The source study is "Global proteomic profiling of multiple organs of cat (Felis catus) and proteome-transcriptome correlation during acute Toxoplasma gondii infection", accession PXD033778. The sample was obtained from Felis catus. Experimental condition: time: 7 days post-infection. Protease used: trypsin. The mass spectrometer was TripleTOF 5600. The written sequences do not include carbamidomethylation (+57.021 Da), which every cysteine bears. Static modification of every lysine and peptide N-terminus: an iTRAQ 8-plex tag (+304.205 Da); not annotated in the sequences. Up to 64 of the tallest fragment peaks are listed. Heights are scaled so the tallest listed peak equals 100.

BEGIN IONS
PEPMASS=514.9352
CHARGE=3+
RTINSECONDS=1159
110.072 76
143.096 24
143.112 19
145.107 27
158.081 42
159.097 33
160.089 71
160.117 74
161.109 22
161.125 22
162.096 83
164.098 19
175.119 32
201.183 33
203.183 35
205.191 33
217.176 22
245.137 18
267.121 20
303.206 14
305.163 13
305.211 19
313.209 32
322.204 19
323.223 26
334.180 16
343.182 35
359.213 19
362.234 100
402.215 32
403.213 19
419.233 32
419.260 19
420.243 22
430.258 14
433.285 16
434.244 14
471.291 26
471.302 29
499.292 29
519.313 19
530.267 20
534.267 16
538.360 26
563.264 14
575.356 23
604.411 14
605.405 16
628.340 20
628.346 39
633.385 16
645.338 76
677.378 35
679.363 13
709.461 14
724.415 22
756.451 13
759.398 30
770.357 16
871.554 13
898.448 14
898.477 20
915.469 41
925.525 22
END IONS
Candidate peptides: {"GHEGVNPEPFR": "99%"}
Calculated mass: 1541.7893 Da | Protein match: Microtubule actin crosslinking factor 1 (MACF1, A0ABI8AGN4) | Species: Felis catus | Precursor neutral mass: 1541.784 Da | Order not shown by the fragments: V5-N6, P7-E8, P9-F10
Assignments: 110.072: immonium H, 175.119: y1+, 305.163: y2-NH3+, 305.211: whole tag, 334.180: b4-H2O++, 343.182: b4++, 362.234: b1+, 402.215: y3-NH3+, 419.233: y3+, 471.302: a2+, 499.292: b2+, 530.267: y4-H2O+, 628.340: b3+, 645.338: y5+, 898.448: y8-NH3+, 898.477: b6+, 915.469: y8+